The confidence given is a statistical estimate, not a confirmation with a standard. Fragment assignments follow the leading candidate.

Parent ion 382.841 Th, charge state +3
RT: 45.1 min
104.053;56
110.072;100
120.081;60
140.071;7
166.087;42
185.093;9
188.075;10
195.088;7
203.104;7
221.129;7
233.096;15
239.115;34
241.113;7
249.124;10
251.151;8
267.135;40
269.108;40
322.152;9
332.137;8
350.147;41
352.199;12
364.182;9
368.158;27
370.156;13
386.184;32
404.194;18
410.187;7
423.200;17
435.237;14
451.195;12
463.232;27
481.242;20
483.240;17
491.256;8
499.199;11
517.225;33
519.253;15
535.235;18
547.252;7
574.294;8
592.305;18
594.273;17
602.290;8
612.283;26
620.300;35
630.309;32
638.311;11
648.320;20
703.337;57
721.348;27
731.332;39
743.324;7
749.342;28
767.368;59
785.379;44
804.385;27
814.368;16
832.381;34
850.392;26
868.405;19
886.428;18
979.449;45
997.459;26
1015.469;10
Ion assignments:
110.072 → H immonium
120.081 → F immonium
767.368 → y6-H2O
104.053 → M immonium
785.379 → y6
166.087 → y1
350.147 → int ETH-H2O
269.108 → int MH
267.135 → y2
239.115 → int TH
517.225 → y4-H2O
386.184 → y3-H2O
630.309 → y5-H2O
368.158 → int ETH
612.283 → b5
997.459 → y8-H2O
481.242 → int ETHI
648.320 → y5
886.428 → y7
404.194 → y3
535.235 → y4
483.240 → int THIM
594.273 → b5-H2O
519.253 → int HIMH
233.096 → a2
370.156 → int MHT
352.199 → int THI
499.199 → b4
249.124 → y2-H2O
1015.469 → y8
251.151 → int HI
241.113 → int MH-CO
743.324 → b6
Hits:
1) METHIMHTF (confidence 99%)
Formula: C50H75N13O14S2 | Cleavages seen: 8 of 8 | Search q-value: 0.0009 | Precursor neutral mass: 1145.501 Da

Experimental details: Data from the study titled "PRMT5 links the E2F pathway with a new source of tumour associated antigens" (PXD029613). The sample analysed here came from Homo sapiens. HLA class I complexes immunoprecipitated with W6/32 antibody, eluted with acetic acid, peptides separated on ProSwift RP-1S into two pooled fractions (even/odd), label-free, Orbitrap Fusion Lumos. Conditions of this sample: strain: HCT116; material: colon cancer cells. Data were acquired on peptides that had not been treated with a protease. These spectra were measured on Orbitrap Fusion Lumos.